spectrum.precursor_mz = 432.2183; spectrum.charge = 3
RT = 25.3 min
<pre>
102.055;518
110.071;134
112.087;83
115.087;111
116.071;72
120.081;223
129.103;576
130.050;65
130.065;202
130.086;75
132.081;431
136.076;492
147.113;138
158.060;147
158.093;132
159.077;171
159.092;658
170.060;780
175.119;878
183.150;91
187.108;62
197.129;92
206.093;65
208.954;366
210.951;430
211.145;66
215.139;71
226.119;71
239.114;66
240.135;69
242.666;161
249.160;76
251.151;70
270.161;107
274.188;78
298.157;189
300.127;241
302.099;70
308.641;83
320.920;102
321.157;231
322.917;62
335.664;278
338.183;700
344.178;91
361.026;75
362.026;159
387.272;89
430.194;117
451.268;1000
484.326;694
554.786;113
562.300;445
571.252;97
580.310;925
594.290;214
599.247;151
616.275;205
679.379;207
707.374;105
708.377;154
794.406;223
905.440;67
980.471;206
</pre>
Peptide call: WKE[Carbamidomethyl]DVELYR (confidence 0.70) or WK[Carbamidomethyl]EDVELYR (confidence 0.15)
From protein: Apolipoprotein A-I (Apoa1, Q00623)
Species: Mus musculus
Precursor neutral mass: 1293.633 Da
Explained peaks (first sequence): 102.055 [immonium E], 112.087 [immonium R-NH3], 136.076 [immonium Y], 158.093 [b(2)++], 159.092 [immonium W], 175.119 [y(1)], 298.157 [b(2)-NH3], 300.127 [b(4)-NH3++], 302.099 [E[Carbamidomethyl]D internal], 308.641 [b(4)++], 321.157 [y(2)-NH3], 338.183 [y(2)], 430.194 [KE[Carbamidomethyl]D internal], 451.268 [y(3)], 554.786 [y(8)++], 562.300 [y(4)-H2O], 580.310 [y(4)], 599.247 [b(4)-NH3], 616.275 [b(4)], 679.379 [y(5)], 794.406 [y(6)], 980.471 [y(7)]

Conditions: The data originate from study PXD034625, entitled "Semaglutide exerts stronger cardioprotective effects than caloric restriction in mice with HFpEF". The sample analysed here came from Mus musculus. Recorded for this sample: material: blood plasma. Digestion of the proteins employed trypsin. Fragmentation method: HCD.